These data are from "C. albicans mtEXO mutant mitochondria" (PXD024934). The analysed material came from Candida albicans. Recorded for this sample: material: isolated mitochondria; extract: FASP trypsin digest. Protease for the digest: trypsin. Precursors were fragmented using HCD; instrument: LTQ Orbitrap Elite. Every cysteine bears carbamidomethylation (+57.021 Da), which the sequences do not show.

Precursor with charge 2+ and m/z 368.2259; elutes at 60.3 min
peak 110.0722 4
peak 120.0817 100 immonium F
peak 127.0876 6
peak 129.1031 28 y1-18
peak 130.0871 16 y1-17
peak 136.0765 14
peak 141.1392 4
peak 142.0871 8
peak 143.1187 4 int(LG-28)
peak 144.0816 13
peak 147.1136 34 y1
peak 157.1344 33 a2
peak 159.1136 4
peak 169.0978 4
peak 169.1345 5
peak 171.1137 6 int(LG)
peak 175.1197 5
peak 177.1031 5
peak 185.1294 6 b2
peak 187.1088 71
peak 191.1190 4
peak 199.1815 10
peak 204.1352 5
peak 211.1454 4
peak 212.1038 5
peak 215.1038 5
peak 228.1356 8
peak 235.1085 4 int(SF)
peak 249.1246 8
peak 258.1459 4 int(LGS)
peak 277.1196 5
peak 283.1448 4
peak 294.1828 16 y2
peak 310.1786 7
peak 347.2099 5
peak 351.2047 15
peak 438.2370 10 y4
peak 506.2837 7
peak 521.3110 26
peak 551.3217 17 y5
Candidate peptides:
1. AILGSFK (strong, 95%)
Mods: none; Monoisotopic mass: 734.4327 Da; Mass error: +6.2 ppm; Explained intensity: 51%; Bonds covered: 4 of 6; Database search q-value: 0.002; From protein: Type 2C protein phosphatase (PTC5, Q5A388); Protein's organism: Candida albicans; Precursor neutral mass: 734.437 Da; Order not shown by the fragments: A1-I2, G4-S5